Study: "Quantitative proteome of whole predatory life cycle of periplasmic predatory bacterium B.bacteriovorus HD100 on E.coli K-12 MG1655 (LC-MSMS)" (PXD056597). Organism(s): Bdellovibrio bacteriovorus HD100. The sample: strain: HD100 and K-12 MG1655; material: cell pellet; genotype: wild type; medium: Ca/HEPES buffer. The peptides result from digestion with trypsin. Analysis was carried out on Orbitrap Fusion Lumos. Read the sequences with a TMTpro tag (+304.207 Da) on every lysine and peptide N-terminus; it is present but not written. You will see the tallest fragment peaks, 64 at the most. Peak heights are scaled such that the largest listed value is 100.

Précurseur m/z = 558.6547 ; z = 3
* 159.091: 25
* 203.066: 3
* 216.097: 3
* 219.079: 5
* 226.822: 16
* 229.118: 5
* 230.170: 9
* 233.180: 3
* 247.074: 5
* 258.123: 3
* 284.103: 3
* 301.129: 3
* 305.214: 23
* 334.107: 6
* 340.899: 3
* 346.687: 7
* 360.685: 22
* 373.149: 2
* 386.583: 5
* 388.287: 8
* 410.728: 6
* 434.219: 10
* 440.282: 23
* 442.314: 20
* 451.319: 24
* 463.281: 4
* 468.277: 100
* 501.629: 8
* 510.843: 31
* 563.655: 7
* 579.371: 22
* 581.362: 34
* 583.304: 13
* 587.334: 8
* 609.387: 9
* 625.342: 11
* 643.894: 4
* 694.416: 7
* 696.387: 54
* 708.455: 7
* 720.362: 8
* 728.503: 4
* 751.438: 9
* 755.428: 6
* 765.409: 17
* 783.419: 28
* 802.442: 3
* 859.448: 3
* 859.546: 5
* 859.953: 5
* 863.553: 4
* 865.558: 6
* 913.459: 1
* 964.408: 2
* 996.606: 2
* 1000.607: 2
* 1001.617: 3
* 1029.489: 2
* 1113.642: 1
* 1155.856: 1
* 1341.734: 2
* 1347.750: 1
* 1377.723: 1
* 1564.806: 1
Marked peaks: {"451.319": "y1", "609.387": "y3", "708.455": "y4", "583.304": "b2", "720.362": "b3", "360.685": "b3 2+", "434.219": "b4 2+", "305.214": "tag ion"}
Proposed peptides: {"DYHFVVSAK": 0.90}
Modifications: only the fixed ones
Calculated mass: 1672.9434 Da
Mass error: -0.7 ppm
Explained intensity: 17%
Bonds covered: 6 of 8
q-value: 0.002
Protein match: Uncharacterized protein (Bd2211, Q6ML12)
Position in protein: 145-153
Neutral mass: 1672.942 Da
Residues the ladder does not order: D1-Y2, S7-A8